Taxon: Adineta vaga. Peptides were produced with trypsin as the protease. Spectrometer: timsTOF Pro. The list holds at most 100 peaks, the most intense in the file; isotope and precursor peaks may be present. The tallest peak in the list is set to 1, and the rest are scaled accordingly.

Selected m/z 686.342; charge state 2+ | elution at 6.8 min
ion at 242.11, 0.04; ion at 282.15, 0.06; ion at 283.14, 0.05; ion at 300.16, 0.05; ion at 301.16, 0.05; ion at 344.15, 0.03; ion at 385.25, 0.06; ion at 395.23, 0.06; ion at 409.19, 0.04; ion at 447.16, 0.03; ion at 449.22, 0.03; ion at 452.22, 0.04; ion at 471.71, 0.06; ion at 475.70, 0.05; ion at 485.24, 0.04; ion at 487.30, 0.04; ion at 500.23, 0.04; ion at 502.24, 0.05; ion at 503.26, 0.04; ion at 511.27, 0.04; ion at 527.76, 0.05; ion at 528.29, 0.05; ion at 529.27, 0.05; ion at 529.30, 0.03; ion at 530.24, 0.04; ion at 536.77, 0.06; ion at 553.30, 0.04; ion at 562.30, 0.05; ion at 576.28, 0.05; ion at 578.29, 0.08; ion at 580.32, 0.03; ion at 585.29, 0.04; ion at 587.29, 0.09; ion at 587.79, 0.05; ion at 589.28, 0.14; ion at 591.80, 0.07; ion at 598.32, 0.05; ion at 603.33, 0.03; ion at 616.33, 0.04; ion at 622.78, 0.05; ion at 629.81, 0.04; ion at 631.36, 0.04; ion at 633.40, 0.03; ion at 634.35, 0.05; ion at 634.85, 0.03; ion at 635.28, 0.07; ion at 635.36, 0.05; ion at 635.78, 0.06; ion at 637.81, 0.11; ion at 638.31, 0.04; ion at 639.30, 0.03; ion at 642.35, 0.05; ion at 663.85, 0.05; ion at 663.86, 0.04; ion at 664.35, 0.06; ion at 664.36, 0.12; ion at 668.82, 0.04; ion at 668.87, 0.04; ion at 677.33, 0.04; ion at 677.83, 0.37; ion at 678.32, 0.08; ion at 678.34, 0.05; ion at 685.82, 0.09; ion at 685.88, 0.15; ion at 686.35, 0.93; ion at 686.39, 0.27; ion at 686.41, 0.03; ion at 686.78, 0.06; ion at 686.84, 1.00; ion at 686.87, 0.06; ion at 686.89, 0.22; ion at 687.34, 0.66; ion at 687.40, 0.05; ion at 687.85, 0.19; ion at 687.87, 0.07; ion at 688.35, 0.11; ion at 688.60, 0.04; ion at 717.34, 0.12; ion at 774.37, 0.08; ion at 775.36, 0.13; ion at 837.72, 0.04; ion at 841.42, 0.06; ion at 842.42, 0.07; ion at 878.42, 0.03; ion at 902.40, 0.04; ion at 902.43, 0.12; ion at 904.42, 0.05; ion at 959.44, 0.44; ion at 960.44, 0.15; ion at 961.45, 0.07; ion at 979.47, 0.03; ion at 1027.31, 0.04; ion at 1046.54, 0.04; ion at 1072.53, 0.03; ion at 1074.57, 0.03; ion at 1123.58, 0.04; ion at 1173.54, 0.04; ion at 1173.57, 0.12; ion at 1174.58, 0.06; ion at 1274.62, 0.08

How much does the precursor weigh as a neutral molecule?
In daltons, 1370.669, from (m/z − 1.00728) × 2.

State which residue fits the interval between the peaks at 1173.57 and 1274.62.
That is a gap of 101.05, so it matches threonine (T) (residue mass 101.05).

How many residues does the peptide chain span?
12 amino acid residues.

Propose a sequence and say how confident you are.
PTTIGQGQYHNR - high, 99%

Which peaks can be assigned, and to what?
282.15 = b3-H2O; 300.16 = b3; 395.23 = b4-H2O; 409.19 = y3-NH3; 471.71 = y8-NH3 2+; 536.77 = y9 2+; 578.29 = y10-H2O 2+; 580.32 = b6-H2O; 587.29 = y10 2+; 587.79 = y10 2+ isotope; 589.28 = y4; 598.32 = b6; 637.81 = y11 2+; 638.31 = y11 2+ isotope; 677.33 = parent-H2O 2+; 677.83 = parent-NH3 2+; 678.34 = parent-NH3 2+ isotope; 686.35 = parent 2+; 717.34 = y5; 774.37 = y6; 902.43 = y7; 959.44 = y8; 960.44 = y8 isotope; 961.45 = y8 2nd isotope; 1072.53 = y9; 1173.57 = y10; 1174.58 = y10 isotope; 1274.62 = y11

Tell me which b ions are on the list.
b3 and b6.

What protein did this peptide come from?
Uncharacterized protein (EDS130_LOCUS11844, A0A814CEQ7, Adineta ricciae), residues 170 to 181; number of other genes with the same peptide: 6.

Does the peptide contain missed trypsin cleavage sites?
None present.

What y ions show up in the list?
y4, y5, y6, y7, y8, y9, y10 and y11.